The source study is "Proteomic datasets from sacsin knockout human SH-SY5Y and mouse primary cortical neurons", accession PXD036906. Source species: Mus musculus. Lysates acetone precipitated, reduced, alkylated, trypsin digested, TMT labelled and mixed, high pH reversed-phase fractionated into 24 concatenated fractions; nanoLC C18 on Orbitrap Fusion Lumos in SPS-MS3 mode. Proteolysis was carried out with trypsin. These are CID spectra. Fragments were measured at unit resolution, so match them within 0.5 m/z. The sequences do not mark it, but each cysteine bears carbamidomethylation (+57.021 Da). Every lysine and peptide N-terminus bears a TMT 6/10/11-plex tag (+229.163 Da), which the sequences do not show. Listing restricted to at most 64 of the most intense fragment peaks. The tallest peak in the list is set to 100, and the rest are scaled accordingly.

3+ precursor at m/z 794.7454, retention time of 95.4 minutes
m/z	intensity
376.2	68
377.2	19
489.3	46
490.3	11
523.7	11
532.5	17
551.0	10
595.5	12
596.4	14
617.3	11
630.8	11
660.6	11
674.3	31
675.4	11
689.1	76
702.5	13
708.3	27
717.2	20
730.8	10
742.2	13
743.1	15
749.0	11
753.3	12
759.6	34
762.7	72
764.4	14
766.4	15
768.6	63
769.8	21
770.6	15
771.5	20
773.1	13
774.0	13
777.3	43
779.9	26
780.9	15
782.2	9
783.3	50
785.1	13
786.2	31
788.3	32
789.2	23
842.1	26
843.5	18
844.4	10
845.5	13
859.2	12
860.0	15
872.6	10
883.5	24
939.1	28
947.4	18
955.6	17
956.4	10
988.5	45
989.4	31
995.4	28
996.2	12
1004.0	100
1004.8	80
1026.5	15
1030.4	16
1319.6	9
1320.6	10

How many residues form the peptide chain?
A total of 17 residues.

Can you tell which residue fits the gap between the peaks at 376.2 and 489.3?
Subtraction gives 113.1, which matches the residue mass of leucine or isoleucine (L/I) (113.1).

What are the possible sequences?
* M(+15.99)FAIYDGFEGFANGQIK, 0.99

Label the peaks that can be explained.
376.2: y1, 377.2: y1 isotope, 489.3: y2, 490.3: y2 isotope, 532.5: y8 2+, 617.3: y3, 674.3: y4, 675.4: y4 isotope, 689.1: b10 2+, 708.3: b4, 753.3: b11-H2O 2+, 762.7: b11 2+, 788.3: y5, 883.5: b14 2+, 947.4: b15 2+, 988.5: y7-H2O, 989.4: y7-H2O isotope, 1004.0: b16 2+, 1319.6: b9

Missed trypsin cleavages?
None present.

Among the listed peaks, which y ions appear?
y1, y2, y3, y4, y5 and y8.

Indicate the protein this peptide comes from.
ATP-dependent 6-phosphofructokinase, platelet type (Pfkp, Q9WUA3), residues 442 to 458.